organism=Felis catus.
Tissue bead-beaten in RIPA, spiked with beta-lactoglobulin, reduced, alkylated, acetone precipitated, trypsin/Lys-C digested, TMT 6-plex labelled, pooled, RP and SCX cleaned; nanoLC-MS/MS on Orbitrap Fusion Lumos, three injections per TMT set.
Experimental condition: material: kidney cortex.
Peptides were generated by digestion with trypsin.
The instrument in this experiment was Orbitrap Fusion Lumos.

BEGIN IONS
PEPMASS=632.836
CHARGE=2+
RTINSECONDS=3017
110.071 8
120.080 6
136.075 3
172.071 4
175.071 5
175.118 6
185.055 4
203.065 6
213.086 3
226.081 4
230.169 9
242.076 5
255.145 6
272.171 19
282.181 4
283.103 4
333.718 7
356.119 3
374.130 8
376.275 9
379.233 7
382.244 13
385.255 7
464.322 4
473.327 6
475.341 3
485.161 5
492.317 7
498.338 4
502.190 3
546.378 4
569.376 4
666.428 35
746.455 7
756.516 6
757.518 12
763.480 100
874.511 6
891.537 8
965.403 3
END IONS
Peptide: DSGNQPPALLPR
Posterior probability: 0.99
Alternatives: none
Modifications: none; Molecular formula: C54H89N17O18; Monoisotopic mass: 1263.6571 Da; Species: Felis catus; Precursor neutral mass: 1263.657 Da; Residues whose order the peaks leave open: D1-S2, G3-N4
Peak assignments:
y7	763.48
y6	666.43
y2	272.17
y7^2+	382.24
b4	374.13
y8	891.54
y6^2+	333.72
y7-17	746.46
y3	385.26
int PPALL	492.32
int PPAL	379.23
y1	175.12
y2-17	255.15
b2	203.07
y8-17	874.51
a2	175.07
b5-17	485.16
b3-18	242.08
int PAL	282.18
y4	498.34
b2-18	185.06
y5	569.38
int GN	172.07
b4-18	356.12
b5	502.19